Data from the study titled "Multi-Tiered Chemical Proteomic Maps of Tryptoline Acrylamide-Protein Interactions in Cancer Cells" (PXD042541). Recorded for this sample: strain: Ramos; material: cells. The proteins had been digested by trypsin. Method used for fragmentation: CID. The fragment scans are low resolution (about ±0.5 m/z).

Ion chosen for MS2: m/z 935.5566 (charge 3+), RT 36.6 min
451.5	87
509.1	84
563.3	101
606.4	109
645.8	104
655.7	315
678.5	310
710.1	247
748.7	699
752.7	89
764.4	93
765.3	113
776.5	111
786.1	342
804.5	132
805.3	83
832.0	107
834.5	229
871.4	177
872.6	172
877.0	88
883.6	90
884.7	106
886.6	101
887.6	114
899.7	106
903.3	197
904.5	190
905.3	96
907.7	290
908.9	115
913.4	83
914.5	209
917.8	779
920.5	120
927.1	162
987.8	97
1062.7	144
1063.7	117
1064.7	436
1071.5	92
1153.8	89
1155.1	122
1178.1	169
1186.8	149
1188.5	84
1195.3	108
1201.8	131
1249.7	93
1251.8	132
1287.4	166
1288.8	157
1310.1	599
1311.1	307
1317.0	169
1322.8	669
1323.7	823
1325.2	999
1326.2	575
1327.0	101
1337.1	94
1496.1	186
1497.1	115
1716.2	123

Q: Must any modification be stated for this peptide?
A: Yes, it bears a TMTpro tag on the N-terminus, a TMTpro tag on K8, a TMTpro tag on K13 and a TMTpro tag on K14.

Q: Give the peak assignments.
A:
451.5,y1
883.6,y2
1310.1,y6
655.7,y6++
710.1,y11+++
678.5,b3
1496.1,b8
748.7,b8++
1311.1,y6 M+1
1497.1,b8 M+1

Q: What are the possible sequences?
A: [TMTpro]-EEDSANLK[TMTpro]PSELK[TMTpro]K[TMTpro]
Chance of being right: 99%

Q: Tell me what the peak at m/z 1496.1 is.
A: m/z 1496.1 = b8; the first 8 residues (EEDSANLK), charge 1+.

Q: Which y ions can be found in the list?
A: y1, y2, y6 and y11.

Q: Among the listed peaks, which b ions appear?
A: b3 and b8.

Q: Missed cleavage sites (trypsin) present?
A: 1, after K13.